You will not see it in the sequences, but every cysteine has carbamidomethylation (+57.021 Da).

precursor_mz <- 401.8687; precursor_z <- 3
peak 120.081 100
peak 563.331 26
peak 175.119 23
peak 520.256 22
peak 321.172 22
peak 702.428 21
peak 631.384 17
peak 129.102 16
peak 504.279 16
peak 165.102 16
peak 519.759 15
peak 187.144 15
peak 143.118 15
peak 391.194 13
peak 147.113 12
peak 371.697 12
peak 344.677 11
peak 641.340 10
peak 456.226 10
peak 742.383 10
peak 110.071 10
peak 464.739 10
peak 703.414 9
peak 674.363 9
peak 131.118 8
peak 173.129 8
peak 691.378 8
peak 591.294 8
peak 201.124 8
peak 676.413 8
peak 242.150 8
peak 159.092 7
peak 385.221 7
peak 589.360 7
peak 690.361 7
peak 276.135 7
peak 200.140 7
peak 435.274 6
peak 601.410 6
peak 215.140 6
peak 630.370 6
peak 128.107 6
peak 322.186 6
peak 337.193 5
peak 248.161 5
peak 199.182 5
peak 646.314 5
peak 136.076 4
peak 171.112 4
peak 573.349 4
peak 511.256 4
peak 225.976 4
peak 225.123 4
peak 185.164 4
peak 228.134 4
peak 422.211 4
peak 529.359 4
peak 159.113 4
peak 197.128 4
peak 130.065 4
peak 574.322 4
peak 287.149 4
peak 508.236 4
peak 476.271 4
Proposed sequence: FQWTHLSER - near certain, 99%
Modified residues: none; Theoretical neutral mass: 1202.5833 Da; Error: +0.8 ppm; Intensity explained: 46%; Backbone bonds with an ion: 6 of 8; Measured neutral mass: 1202.584 Da
Ion assignments: 175.119 y1, 391.194 y3, 504.279 y4, 641.340 y5, 321.172 y5(2+), 742.383 y6, 371.697 y6(2+), 464.739 y7(2+), 276.135 b2, 456.226 y7-NH3(2+), 519.759 y8-H2O(2+), 520.256 y8-NH3(2+), 173.129 internal-LS-CO, 201.124 internal-LS, 110.071 imm H, 120.081 imm F, 159.092 imm W

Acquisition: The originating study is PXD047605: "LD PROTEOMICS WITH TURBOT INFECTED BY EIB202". Sample from Scophthalmus maximus. Sample conditions: material: liver lipid droplets; time: 48 hours post-injection; treatment: PBS injection (control). The digestion used trypsin. Acquisition: HCD on Q Exactive HF.